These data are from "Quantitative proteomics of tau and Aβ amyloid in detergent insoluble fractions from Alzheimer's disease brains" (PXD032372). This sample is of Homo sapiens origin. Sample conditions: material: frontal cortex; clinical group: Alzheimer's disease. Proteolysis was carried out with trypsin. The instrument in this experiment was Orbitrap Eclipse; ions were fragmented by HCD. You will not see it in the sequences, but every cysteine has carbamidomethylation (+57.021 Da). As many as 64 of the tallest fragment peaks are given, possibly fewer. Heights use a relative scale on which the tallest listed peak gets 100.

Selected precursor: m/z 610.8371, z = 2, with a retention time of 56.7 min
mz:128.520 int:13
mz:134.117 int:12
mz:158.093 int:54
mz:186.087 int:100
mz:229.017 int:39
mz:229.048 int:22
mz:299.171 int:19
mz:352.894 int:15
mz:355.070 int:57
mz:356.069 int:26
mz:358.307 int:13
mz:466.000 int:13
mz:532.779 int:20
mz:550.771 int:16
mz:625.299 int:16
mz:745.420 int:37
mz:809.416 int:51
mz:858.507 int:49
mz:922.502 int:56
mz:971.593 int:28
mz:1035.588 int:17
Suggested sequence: GGALLFCTVGIL
Assignment confidence: 55%
Peak annotations:
- a3+, 158.093
- b3+, 186.087
- b4+, 299.171
- y7+, 809.416
- y8+, 922.502
- y9+, 1035.588